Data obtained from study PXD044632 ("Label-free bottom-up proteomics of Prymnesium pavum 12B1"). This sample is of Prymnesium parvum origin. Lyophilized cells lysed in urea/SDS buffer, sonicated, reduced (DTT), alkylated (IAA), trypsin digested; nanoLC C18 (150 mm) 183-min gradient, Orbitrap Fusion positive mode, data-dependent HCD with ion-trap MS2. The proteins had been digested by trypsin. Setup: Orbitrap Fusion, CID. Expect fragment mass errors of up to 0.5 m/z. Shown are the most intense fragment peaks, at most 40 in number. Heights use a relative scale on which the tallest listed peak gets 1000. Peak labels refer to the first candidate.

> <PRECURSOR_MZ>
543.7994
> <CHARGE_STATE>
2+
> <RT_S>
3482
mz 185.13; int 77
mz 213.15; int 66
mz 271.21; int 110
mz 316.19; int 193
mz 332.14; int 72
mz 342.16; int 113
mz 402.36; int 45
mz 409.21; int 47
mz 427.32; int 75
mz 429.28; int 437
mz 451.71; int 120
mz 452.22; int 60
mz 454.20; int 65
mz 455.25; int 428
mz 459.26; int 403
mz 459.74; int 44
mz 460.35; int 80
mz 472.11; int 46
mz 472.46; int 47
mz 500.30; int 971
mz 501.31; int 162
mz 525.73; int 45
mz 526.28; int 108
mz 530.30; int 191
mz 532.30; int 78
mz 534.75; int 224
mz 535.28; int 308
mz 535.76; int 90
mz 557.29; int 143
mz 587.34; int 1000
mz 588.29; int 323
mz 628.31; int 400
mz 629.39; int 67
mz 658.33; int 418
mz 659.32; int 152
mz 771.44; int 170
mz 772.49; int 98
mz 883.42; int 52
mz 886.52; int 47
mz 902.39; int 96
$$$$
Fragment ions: 459.26: y5+ | 530.30: y6+ | 587.34: y7+ | 658.33: y8+ | 771.44: y9+ | 902.39: y10+ | 451.71: y10++ | 185.13: b2+ | 316.19: b3+ | 429.28: b4+ | 500.30: b5+ | 557.29: b6+ | 628.31: b7+ | 883.42: b10+ | 535.28: p-H2O++ | 501.31: b5+ 13C | 588.29: y7+ 13C | 629.39: b7+ 13C | 659.32: y8+ 13C | 772.49: y9+ 13C
Peptide: ALMLAGAPGTGK
P(correct): 0.99
Precursor error: -5.6 ppm
Bonds covered: 7 of 11
Source protein: RuvB-like helicase (AB1Y20_020342, A0AB34JUE7)
Location: 65-76
Neutral mass: 1085.584 Da
Order not shown by the fragments: A1-L2, P8-T10, G11-K12